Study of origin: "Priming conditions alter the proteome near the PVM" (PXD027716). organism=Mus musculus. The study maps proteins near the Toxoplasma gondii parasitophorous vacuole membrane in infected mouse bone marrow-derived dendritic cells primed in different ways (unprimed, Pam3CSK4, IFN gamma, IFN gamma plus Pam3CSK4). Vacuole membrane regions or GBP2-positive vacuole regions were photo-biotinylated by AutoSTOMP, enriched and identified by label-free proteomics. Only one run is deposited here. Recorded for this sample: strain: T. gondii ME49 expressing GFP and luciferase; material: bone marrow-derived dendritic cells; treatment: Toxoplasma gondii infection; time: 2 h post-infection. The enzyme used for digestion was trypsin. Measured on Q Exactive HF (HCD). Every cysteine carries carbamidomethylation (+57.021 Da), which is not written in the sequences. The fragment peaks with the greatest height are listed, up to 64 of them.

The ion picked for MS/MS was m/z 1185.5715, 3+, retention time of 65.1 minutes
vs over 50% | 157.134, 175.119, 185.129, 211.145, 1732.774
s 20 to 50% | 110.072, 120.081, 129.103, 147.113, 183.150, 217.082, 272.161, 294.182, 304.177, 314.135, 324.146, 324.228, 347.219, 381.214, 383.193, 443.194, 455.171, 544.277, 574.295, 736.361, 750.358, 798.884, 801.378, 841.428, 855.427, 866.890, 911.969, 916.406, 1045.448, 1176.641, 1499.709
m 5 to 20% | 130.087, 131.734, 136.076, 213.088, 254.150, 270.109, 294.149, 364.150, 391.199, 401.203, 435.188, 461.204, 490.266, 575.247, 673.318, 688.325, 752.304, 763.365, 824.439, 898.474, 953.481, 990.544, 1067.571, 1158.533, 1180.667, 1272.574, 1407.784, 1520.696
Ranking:
#1 IASEFNTLYHWHPLLPDTFNIEDQEYSFK [99%]
Modified residues: none; Formula: C167H232N38O49; Monoisotopic mass: 3553.6830 Da; Precursor error: +2.7 ppm; Share of listed intensity explained: 71%; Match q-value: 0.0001; Species: Mus musculus; Order not shown by the fragments: I1-A2, F5-T7, L8-H12, P16-D17, T18-F19
Identified fragments: 147.113 = y1 | 294.182 = y2 | 381.214 = y3 | 544.277 = y4 | 673.318 = y5 | 801.378 = y6 | 916.406 = y7 | 1045.448 = y8 | 1158.533 = y9 | 1272.574 = y10 | 1520.696 = y12 | 1732.774 = y14 | 866.890 = y14^2 | 185.129 = b2 | 272.161 = b3 | 401.203 = b4 | 763.365 = b7 | 1499.709 = b12 | 750.358 = b12^2 | 798.884 = b13^2 | 855.427 = b14^2 | 911.969 = b15^2 | 129.103 = y1-H2O | 130.087 = y1-NH3 | 254.150 = b3-H2O | 383.193 = b4-H2O | 157.134 = a2 | 183.150 = internal PL-CO | 211.145 = internal PL | 213.088 = internal PD | 217.082 = internal SE | 314.135 = internal PDT | 324.146 = internal HW | 324.228 = internal PLL | 364.150 = internal SEF | 435.188 = internal ASEF | 461.204 = internal HWH | 575.247 = internal PDTFN | 110.072 = imm H | 120.081 = imm F | 136.076 = imm Y
Likely co-fragmented peptide: KFDVNTSAVQVLIEHIGNLDR/2 at m/z 1184.64, with 175.119 = y1 | 391.199 = b3 | 490.266 = b4 | 574.295 = y5 | 824.439 = y7 | 953.481 = y8